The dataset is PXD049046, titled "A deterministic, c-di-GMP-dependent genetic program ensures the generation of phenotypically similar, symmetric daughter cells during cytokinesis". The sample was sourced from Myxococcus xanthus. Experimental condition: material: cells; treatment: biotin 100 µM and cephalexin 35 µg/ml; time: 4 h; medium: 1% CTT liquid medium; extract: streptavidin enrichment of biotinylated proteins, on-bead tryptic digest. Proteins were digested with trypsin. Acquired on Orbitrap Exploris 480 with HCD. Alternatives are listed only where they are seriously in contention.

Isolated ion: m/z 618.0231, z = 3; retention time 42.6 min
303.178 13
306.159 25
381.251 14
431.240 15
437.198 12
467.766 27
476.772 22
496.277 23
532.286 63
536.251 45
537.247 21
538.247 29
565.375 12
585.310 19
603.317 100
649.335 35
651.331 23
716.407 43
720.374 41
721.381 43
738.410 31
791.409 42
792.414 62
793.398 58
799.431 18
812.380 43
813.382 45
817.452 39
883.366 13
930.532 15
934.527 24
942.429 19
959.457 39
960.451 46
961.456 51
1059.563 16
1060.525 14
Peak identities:
ion	m/z
y3	303.178
y4	431.240
y5	532.286
y6	603.317
y7	716.407
y8	817.452
y9	930.532
y10	1059.563
b4	381.251
b6	565.375
y6-H2O	585.310
y8-H2O	799.431
int PVLAD	496.277
Plausible peptides: {"LAPVLADLELTLATQAGR": "very strong"}
PTMs: none
Calculated mass: 1851.0466 Da
Error: +0.5 ppm
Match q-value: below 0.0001
Order taken from the database: L1-V4, L5-A6, D7-L8, A16-R18
Another precursor seems to contribute: APANLTEDFVAALTEMR, charge 3, m/z 616.98; its peaks: y2 306.159, y4 536.251, y5 649.335, y6 720.374, y7 791.409, b8 812.380